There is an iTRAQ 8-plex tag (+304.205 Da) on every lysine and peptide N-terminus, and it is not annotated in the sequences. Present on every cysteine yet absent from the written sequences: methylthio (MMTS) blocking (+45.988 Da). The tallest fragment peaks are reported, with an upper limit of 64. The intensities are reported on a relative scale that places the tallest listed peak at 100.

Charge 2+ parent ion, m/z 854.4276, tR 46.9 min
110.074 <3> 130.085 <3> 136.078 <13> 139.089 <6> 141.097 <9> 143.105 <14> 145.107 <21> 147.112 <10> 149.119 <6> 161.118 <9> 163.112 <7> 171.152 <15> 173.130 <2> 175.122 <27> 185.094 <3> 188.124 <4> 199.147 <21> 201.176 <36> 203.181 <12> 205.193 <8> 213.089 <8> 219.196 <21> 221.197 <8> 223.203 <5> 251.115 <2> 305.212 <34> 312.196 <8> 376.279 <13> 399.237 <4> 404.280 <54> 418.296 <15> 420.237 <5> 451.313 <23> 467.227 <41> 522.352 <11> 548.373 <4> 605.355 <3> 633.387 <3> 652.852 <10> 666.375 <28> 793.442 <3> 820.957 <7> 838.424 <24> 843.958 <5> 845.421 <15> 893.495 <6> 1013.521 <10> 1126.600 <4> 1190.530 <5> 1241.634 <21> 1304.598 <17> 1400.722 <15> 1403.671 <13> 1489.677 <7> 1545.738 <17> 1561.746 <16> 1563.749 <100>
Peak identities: 136.078 imm(Y), 175.122 y1, 305.212 whole tag, 376.279 a1, 404.280 b1, 467.227 y3, 605.355 b3, 793.442 b5, 845.421 parent-H2O++, 1013.521 b7, 1126.600 b8, 1190.530 y10, 1241.634 b9, 1304.598 y11
Possible identities: {"VNSSTGYIDYER": "99%"}
Formula: C67[13C]7H114N19[15N]O26 | Backbone bonds with an ion: 8 of 11 | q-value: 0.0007 | Neutral mass: 1706.841 Da | Order taken from the database: S4-T5, G6-Y7, Y10-E11

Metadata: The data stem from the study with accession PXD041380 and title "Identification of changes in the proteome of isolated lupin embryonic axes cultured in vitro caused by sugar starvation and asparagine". Species in the dataset: Lupinus albus and Lupinus mutabilis. The study asks how sugar starvation and asparagine feeding change the proteome of lupin embryonic axes, with a focus on lipid breakdown, peroxisomes and autophagy. Embryonic axes of white lupin and Andean lupin were isolated from imbibed seeds and cultured for 96 h in the dark on Heller medium with or without 60 mM sucrose, each with or without 35 mM asparagine. Proteins were compared by multiplexed iTRAQ labelling in three independent experiments. Experimental condition: material: embryonic axes; time: 96 h in vitro culture; medium: Heller medium. Proteins were digested with trypsin. The mass spectrometer used for acquisition was Q Exactive.